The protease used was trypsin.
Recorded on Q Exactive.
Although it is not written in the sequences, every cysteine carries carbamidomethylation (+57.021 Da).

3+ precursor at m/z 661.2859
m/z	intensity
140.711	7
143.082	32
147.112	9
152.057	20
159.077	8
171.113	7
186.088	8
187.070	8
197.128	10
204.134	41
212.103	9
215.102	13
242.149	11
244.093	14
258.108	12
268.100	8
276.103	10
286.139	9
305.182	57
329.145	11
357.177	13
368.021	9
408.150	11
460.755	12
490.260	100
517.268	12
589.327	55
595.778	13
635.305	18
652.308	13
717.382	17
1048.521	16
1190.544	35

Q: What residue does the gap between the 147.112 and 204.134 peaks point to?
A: Gap 57.022: glycine (G), residue mass 57.021.

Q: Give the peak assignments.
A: 147.112 [y1]; 204.134 [y2]; 305.182 [y3]; 490.260 [y5]; 589.327 [y6]; 717.382 [y7]; 1190.544 [y11]; 595.778 [y11(2+)]; 143.082 [b2]; 242.149 [b3]; 357.177 [b4]; 159.077 [TG internal]; 171.113 [AV internal]; 186.088 [GQ internal]; 187.070 [DA internal]; 212.103 [PN internal]; 215.102 [VD internal]; 244.093 [DAG internal]; 276.103 [M[+15.9949]Q internal]; 286.139 [AVD internal]

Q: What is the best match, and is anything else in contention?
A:
1. AAVDAGM[+15.9949]CPNDM[+15.9949]QVGQTGK (99%)

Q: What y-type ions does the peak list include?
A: y1, y2, y3, y5, y6, y7 and y11.